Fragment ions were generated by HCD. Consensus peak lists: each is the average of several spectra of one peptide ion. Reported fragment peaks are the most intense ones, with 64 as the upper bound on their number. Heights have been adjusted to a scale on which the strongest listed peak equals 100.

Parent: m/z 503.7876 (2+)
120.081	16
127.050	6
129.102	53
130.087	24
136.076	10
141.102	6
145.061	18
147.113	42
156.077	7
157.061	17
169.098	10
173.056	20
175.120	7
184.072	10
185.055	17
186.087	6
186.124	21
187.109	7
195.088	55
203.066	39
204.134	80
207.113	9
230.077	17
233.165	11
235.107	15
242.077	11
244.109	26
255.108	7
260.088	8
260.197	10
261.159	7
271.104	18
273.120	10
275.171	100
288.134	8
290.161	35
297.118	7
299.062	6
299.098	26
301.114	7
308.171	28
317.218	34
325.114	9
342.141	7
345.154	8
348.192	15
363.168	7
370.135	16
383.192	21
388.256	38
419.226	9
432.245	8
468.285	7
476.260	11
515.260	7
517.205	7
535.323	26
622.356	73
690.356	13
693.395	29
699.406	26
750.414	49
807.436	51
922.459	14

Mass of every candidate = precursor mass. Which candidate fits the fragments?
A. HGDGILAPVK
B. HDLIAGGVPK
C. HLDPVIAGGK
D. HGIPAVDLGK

D (HGIPAVDLGK). Series b and y, matched ions: 2 for A, 1 for B, 3 for C and 9 for D.

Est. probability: 99%
Peak assignments: 129.102 -> y1-H2O | 130.087 -> y1-NH3 | 147.113 -> y1 | 186.124 -> y2-H2O | 187.109 -> y2-NH3 | 195.088 -> b2 | 204.134 -> y2 | 290.161 -> b3-H2O | 308.171 -> b3 | 317.218 -> y3 | 383.192 -> internal-PAVD | 432.245 -> y4 | 476.260 -> b5 | 690.356 -> b7 | 699.406 -> y7